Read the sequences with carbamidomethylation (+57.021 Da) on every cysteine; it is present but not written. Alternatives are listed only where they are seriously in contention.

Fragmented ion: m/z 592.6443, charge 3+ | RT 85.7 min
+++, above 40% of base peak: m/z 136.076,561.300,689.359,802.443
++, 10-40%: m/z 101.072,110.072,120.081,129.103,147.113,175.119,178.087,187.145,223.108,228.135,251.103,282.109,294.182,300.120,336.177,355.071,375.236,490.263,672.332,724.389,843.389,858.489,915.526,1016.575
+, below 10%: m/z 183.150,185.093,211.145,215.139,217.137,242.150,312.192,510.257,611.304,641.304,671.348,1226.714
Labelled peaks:
ion	m/z
y1	175.119
y3	375.236
y4	490.263
y5	561.300
y6	689.359
y7	802.443
y8	915.526
y9	1016.575
y11	1226.714
b2	251.103
y6-H2O	671.348
y6-NH3	672.332
y6-H2O++	336.177
b8-H2O	843.389
a2	223.108
PL-CO internal	183.150
SP internal	185.093
LT-CO internal	187.145
PL internal	211.145
LT internal	215.139
LQ internal	242.150
PSD-H2O internal	282.109
PLT-H2O internal	294.182
PSD internal	300.120
PLT internal	312.192
PSDPL internal	510.257
PSDPLT internal	611.304
immonium Q	101.072
immonium Y	136.076
Hits:
- YSPSDPLTLLQADTVR, confident, 99%
Formula: C78H126N20O27 | Calculated monoisotopic mass: 1774.9101 Da | Precursor error: +0.5 ppm | Share of listed intensity explained: 80% | Cleavages seen: 10 of 15 | Taxon: Homo sapiens

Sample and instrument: Sample: Homo sapiens. The sample: material: bladder tissue; method: LC-MS/MS, Q Exactive HF. Frag. method: HCD.